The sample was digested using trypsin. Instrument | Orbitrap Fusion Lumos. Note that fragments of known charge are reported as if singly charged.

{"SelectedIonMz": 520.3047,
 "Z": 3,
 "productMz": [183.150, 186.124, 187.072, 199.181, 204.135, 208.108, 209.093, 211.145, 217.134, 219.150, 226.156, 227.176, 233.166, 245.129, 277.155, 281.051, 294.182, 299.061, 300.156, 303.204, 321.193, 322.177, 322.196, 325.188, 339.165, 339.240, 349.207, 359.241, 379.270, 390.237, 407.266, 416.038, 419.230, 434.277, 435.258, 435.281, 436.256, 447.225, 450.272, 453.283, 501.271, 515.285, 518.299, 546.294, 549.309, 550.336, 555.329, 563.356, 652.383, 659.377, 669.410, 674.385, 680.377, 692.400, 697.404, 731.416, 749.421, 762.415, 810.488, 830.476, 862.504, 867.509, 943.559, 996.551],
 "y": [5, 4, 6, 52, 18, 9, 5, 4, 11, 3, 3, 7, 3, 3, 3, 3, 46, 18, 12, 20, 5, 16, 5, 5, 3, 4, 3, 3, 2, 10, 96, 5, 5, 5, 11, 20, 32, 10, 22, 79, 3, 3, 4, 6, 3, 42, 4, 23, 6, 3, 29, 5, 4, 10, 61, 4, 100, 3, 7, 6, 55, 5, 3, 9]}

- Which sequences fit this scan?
  KPLNPFLGELFVGK
Probability: 0.99

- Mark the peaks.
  {"183.150": "internal PL-CO", "186.124": "y2-H2O", "187.072": "internal GE", "204.135": "y2", "211.145": "internal PL", "217.134": "internal PF-CO", "226.156": "b2", "245.129": "internal PF", "300.156": "internal LGE", "303.204": "y3", "325.188": "internal PLN", "339.240": "b3", "349.207": "b6^2+", "436.256": "b4-NH3", "447.225": "internal FLGE", "450.272": "y4", "453.283": "b4", "550.336": "b5", "563.356": "y5", "669.410": "a6", "674.385": "y6-H2O", "680.377": "b6-NH3", "692.400": "y6", "697.404": "b6", "731.416": "y7-H2O", "749.421": "y7", "810.488": "b7", "862.504": "y8", "867.509": "b8", "996.551": "b9"}

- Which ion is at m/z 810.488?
  The peak at m/z 810.488 belongs to b7, i.e. the first 7 residues (KPLNPFL), charge 1+.

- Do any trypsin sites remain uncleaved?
  No missed sites.